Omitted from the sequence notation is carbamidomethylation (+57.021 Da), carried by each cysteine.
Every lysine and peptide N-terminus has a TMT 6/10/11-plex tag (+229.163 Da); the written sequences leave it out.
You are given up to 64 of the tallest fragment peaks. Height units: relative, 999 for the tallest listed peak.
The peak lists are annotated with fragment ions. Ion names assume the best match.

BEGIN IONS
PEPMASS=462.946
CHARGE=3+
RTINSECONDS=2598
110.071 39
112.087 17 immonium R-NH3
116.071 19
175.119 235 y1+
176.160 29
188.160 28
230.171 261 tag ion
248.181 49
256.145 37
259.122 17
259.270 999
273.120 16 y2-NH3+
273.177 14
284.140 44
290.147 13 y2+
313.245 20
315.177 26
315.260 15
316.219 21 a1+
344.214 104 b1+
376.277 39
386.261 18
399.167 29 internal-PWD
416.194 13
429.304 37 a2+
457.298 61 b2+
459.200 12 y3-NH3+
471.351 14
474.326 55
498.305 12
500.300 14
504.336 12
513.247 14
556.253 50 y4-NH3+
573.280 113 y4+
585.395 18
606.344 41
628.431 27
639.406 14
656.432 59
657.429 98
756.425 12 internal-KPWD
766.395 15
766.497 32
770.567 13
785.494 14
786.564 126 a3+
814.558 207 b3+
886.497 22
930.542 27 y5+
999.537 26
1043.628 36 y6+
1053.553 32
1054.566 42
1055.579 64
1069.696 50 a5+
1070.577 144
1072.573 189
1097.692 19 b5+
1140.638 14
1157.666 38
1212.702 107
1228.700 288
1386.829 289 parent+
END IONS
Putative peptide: NLKPWDR (99%)
PTMs: only the fixed ones | Formula: C58[13C]8H105N15[15N]2O15 | Theoretical neutral mass: 1385.8185 Da | Share of listed intensity explained: 38% | Bond coverage: 5 of 6 | Protein: Acetyl-coenzyme A carboxylase carboxyl transferase subunit alpha (accA, O34847) | Location: 53-59 | Residues whose order the peaks leave open: P4-W5

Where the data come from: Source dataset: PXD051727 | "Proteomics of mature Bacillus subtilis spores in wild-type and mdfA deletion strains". The sample derives from Bacillus subtilis PY79. Conditions of this sample: strain: PY79; material: mature spores; extract: high pH reversed-phase peptide fraction; fraction: 7. The digestion used trypsin. Which instrument? Orbitrap Fusion.